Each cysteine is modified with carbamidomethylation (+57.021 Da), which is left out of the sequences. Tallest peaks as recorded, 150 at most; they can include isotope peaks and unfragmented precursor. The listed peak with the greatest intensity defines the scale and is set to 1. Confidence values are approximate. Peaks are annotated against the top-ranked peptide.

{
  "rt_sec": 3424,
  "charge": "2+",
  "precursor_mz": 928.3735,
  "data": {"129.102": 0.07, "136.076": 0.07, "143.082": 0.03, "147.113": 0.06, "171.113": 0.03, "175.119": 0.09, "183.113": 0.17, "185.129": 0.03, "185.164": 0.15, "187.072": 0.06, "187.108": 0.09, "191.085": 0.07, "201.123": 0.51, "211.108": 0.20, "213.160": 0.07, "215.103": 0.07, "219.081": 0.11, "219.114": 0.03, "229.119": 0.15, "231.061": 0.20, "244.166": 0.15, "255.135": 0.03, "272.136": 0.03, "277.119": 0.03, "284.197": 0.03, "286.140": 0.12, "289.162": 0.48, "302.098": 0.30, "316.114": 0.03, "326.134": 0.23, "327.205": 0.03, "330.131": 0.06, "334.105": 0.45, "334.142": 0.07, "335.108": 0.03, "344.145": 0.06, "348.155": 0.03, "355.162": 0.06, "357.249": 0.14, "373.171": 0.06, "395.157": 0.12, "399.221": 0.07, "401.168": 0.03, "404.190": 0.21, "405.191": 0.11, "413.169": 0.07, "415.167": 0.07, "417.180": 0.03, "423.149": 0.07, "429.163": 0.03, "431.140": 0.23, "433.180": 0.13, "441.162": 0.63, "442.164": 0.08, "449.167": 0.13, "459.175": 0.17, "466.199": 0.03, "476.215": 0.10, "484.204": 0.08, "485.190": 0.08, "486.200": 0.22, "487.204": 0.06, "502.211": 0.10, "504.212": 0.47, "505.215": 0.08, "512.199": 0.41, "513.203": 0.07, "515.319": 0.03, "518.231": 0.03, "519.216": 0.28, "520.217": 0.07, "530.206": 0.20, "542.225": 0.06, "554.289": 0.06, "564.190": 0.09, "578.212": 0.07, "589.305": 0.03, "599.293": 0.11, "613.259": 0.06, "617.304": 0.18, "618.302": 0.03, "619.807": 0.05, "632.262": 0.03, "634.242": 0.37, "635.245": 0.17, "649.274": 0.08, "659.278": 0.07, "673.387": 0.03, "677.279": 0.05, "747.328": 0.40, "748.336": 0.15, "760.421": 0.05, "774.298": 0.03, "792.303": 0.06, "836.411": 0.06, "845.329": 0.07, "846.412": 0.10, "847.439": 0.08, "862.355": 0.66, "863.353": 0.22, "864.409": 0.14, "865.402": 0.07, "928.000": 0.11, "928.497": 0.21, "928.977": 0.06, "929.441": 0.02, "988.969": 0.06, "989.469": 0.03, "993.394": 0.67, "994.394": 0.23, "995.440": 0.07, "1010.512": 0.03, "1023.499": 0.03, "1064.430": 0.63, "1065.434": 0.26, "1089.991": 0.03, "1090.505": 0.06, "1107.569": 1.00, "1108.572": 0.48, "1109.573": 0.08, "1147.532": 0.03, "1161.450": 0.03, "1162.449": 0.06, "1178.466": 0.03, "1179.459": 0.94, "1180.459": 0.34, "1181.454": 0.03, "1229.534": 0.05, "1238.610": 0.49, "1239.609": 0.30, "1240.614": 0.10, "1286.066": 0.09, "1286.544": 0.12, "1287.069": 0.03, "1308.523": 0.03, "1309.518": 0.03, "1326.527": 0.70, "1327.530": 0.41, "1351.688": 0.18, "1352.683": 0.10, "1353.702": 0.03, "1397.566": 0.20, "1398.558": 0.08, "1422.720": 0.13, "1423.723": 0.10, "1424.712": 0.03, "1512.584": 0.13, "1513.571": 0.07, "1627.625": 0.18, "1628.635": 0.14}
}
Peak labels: y1 (175.12), int. DA (187.07), int. VD-CO (187.11), a2 (201.12), b2-H2O (211.11), int. VD (215.10), int. AF (219.11), b2 (229.12), int. DD (231.06), y2-NH3 (272.14), y2 (289.16), int. DDA (302.10), b3-H2O (326.13), int. VDD (330.13), int. DAF (334.14), b3 (344.15), int. VDDA (401.17), y3 (404.19), y3+i (405.19), b4-H2O (441.16), b4-H2O+i (442.16), int. DDAF (449.17), b4 (459.18), a5 (502.21), b5-H2O (512.20), b5-H2O+i (513.20), y4 (519.22), y4+i (520.22), b5 (530.21), y5 (634.24), y5+i (635.25), b6 (677.28), y6 (747.33), y6+i (748.34), b7-H2O (774.30), b7 (792.30), b8-H2O (845.33), y7 (862.36), y7+i (863.35), y8 (993.39), y8+i (994.39), y9 (1064.43), y9+i (1065.43), y10-H2O (1161.45), y10 (1179.46), y10+i (1180.46), y10+2i (1181.45), y11-H2O (1308.52), y11-H2O+i (1309.52), y11 (1326.53), y11+i (1327.53), y12 (1397.57), y12+i (1398.56), y13 (1512.58), y14 (1627.63), y14+i (1628.64)
Top hit: EVDDAFDAMDIDDN(deam)NR (0.90)
Modified residues: deamidation on N14 | Molecular formula: C74H110N20O34S | Calculated monoisotopic mass: 1854.7214 Da | Mass error: +5.9 ppm | Matched intensity: 56% | Bond coverage: 14 of 15 | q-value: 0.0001 | Source protein: EF-hand domain-containing protein (PSYICH_LOCUS14767, A0A9P0D530) | Order not fixed by the main ion series: E1-V2

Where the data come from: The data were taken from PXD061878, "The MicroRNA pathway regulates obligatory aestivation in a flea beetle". Origin (species): Psylliodes chrysocephalus. Sample details: material: whole body, adult females (pool of 4). The proteins underwent trypsin digestion. The spectra come from Q Exactive, and fragmentation was by HCD.